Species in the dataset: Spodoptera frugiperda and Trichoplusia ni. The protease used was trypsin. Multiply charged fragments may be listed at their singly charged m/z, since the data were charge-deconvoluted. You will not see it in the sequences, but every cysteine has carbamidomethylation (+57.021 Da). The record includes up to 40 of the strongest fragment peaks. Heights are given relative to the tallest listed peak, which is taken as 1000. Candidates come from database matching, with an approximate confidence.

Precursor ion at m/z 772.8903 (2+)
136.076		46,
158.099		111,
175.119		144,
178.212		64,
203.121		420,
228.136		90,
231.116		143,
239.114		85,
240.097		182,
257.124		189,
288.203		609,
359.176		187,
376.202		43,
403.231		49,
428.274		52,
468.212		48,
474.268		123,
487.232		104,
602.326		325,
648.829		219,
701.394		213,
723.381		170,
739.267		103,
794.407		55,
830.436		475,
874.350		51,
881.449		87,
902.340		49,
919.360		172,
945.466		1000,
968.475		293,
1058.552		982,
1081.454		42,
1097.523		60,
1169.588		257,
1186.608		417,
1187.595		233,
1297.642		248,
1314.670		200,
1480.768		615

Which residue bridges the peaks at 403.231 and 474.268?
That is a gap of 71.037, so it matches alanine (A) (residue mass 71.037).

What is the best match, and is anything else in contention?
MVQQLDEVQADLR
Reliability: very strong, 99%

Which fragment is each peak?
175.12 (y1), 203.12 (a2), 228.14 (int VQ), 231.12 (b2), 257.12 (int QQ), 288.20 (y2), 359.18 (b3), 403.23 (y3), 474.27 (y4), 487.23 (b4), 602.33 (y5), 648.83 (y11-H2O 2+), 701.39 (y6), 830.44 (y7), 945.47 (y8), 1058.55 (y9), 1169.59 (y10-NH3), 1186.61 (y10), 1297.64 (y11-NH3), 1314.67 (y11)

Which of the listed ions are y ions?
y1, y2, y3, y4, y5, y6, y7, y8, y9, y10 and y11.